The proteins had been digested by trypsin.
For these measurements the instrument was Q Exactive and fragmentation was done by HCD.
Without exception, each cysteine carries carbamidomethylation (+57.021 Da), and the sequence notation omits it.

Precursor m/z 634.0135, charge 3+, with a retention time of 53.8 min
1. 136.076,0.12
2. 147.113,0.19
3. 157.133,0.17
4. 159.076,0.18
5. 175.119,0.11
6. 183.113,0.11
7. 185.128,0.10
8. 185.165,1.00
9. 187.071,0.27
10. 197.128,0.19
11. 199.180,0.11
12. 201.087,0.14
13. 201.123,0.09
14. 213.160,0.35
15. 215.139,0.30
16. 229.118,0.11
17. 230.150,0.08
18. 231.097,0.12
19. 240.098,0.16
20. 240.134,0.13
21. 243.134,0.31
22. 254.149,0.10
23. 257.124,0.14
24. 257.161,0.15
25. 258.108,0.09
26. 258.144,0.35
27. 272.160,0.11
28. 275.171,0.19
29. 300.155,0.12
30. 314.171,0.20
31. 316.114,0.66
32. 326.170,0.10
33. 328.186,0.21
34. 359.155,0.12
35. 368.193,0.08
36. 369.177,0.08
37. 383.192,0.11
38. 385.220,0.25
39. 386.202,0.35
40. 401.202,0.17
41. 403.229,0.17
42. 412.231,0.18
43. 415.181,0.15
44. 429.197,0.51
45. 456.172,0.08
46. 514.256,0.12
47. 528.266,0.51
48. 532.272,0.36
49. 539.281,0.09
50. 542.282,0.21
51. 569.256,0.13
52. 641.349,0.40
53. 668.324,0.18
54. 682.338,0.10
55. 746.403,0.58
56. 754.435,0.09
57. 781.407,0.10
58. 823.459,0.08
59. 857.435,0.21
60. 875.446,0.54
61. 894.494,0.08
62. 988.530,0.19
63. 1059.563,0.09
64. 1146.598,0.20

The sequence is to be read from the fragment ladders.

From precursor m/z 634.0135 and charge 3+, the neutral mass comes to 1899.019 Da.

y ions, from the C-terminus, starting at water plus a proton (19.018):
y1 147.113: +128.095 = K
y2 275.171: +128.058 = Q
y3 403.229: +128.058 = Q
y4 532.272: +129.043 = E
y6 746.403: +214.131 = maybe L/I + T; order not shown
y7 875.446: +129.043 = E
y8 988.530: +113.084 = L/I
y9 1059.563: +71.033 = A
y10 1146.598: +87.035 = S
Difference between MH+ and the last y ion: 753.43 = an unresolved gap

b ions, from the N-terminus, starting at a proton (1.007):
b2 213.160: +212.153 = maybe L/I + V; order not shown
b3 328.186: +115.026 = D
b5 528.266: +200.080 = maybe A + E; order not shown
b6 641.349: +113.083 = L/I
b7 754.435: +113.086 = L/I

Putting the steps together: {212.153}D{200.080}LLSALE{214.131}EQQK. This is not a full sequence. L is written for L/I.

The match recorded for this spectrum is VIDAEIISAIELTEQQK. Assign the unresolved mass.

212.153 Da is VI, whose residues add up to 212.152.
200.080 Da is AE, whose residues add up to 200.080.
214.131 Da is LT, whose residues add up to 214.132.
Total: 1899.020 Da calculated, 1899.019 Da from the precursor.

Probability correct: 0.99
Marked peaks:
147.113 → y1+
275.171 → y2+
403.229 → y3+
532.272 → y4+
746.403 → y6+
875.446 → y7+
988.530 → y8+
1059.563 → y9+
1146.598 → y10+
213.160 → b2+
328.186 → b3+
528.266 → b5+
641.349 → b6+
754.435 → b7+
257.161 → y2-H2O+
258.144 → y2-NH3+
385.220 → y3-H2O+
386.202 → y3-NH3+
514.256 → y4-H2O+
857.435 → y7-H2O+
823.459 → b8-H2O+
894.494 → b9-H2O+
185.165 → a2+
157.133 → int(AI-CO)
159.076 → int(SA)
183.113 → int(IS-H2O)
185.128 → int(AI)
187.071 → int(DA)
197.128 → int(LT-H2O)
201.087 → int(AE)
201.123 → int(IS)
215.139 → int(LT)
229.118 → int(ID)
231.097 → int(TE)
240.098 → int(EQ-H2O)
243.134 → int(EI)
254.149 → int(ISA-H2O)
257.124 → int(QQ)
258.108 → int(EQ)
272.160 → int(ISA)
300.155 → int(IDA)
314.171 → int(AEI)
316.114 → int(DAE)
359.155 → int(TEQ)
401.202 → int(SAIE)
429.197 → int(IDAE)